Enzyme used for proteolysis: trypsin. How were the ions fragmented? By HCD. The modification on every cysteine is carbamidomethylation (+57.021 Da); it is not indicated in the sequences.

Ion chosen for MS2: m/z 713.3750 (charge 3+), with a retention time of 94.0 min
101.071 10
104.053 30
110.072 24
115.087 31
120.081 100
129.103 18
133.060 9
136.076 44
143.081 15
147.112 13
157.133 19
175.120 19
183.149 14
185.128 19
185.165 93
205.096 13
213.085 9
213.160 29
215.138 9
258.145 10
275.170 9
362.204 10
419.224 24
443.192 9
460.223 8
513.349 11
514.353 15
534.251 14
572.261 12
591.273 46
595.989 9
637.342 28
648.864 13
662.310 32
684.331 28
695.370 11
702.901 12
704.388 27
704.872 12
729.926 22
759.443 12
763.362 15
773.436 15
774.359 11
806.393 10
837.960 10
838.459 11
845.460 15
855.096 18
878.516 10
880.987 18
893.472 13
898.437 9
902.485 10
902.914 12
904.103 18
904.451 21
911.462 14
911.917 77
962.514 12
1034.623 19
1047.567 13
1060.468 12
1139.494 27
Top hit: FGMQESPDLVGVLKPHIDR
How sure: 0.90
Modified residues: none
Formula: C95H152N26O28S
Monoisotopic mass: 2137.0990 Da
Error: +1.9 ppm
Order not fixed by the main ion series: F1-G2, M3-Q4, P7-V10, G11-V12, L13-K14, P15-D18
Labelled peaks:
imm(F)	120.081
imm(M)	104.053
y5+	637.342
imm(H)	110.072
y13++	729.926
y9+	1034.623
y1+	175.120
y14++	773.436
y16-NH3++	893.472
b2+	205.096
y15++ isotope	838.459
y7+	878.516
imm(Q)	101.071
y15++	837.960